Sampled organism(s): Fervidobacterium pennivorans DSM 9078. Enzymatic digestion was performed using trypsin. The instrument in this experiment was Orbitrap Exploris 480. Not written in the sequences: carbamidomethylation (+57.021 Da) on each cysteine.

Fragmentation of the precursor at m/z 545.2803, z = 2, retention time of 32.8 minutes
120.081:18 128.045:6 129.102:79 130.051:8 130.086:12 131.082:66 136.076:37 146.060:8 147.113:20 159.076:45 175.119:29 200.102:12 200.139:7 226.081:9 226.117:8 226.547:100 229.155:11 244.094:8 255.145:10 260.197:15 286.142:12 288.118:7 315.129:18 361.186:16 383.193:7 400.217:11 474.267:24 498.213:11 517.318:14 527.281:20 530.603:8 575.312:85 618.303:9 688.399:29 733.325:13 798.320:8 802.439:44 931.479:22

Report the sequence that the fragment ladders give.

With a charge of 2+, the precursor at m/z 545.2803 amounts to 1088.546 Da as a neutral molecule.

We read the y series from the C-terminus, starting from water plus a proton (19.018):
y1 175.119: +156.101 = R
y ion 361.186: +186.067 = possibly W, or A + D, or E + G
y ion 474.267: +113.081 = L/I
y ion 575.312: +101.045 = T
y ion 688.399: +113.087 = L/I
y ion 802.439: +114.040 = N
y ion 931.479: +129.040 = E
Step from the last y ion to MH+: 158.07 = possibly A + S, or G + T

The b ions, taken from the N-terminus, build up from a proton (1.007):
b2 159.076: +158.069 = possibly A + S, or G + T
b3 288.118: +129.042 = E

These singly charged ions give only part of the sequence: <158.069>ENLTL<186.067>R. Any L could be I.

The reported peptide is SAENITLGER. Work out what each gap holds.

158.069 = SA (calculated 158.069)
186.067 = GE (calculated 186.064)
Calculated mass 1088.546 Da; observed 1088.546 Da.

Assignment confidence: 0.99
Explained peaks: 131.082 = a(2)+, 159.076 = b(2)+, 175.119 = y(1)+, 226.081 = internal EN-H2O, 244.094 = internal EN, 288.118 = b(3)+, 315.129 = internal AEN, 361.186 = y(3)+, 474.267 = y(4)+, 498.213 = b(5)-NH3+, 575.312 = y(5)+, 688.399 = y(6)+, 802.439 = y(7)+, 931.479 = y(8)+